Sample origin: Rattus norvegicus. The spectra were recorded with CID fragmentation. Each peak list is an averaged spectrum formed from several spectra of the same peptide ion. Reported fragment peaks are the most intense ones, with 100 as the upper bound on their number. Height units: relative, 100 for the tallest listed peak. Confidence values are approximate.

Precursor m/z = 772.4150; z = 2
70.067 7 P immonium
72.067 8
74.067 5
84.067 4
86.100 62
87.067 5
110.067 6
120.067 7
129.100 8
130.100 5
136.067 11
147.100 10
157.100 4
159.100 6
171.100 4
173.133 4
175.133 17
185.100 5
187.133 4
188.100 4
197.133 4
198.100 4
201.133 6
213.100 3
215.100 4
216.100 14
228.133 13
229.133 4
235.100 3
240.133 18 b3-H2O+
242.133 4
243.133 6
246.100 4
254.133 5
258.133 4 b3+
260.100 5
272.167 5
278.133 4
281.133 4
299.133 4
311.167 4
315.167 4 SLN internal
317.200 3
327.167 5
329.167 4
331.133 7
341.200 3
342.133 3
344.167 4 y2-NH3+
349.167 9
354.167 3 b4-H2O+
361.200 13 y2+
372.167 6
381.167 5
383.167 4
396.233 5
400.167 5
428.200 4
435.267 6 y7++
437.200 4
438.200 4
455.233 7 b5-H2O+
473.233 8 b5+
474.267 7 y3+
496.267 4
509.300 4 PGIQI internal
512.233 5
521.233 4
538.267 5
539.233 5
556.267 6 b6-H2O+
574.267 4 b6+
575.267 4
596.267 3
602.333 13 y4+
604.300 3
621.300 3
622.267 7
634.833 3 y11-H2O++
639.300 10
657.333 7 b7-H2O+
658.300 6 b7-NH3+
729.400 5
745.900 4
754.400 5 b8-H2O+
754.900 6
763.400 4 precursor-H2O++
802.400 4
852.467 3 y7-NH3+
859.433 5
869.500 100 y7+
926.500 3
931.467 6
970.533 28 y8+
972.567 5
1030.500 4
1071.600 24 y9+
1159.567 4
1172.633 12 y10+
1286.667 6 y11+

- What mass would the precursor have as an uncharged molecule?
  1542.815 Da, where the mass equals 2 times (m/z − 1.00728).

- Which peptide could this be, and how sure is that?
  GSLNTTTPGIQIWR (near certain)

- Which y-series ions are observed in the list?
  y2, y3, y4, y7, y8, y9, y10 and y11.

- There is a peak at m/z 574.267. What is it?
  The peak at m/z 574.267 belongs to b6+, i.e. the first 6 residues (GSLNTT), charge 1+.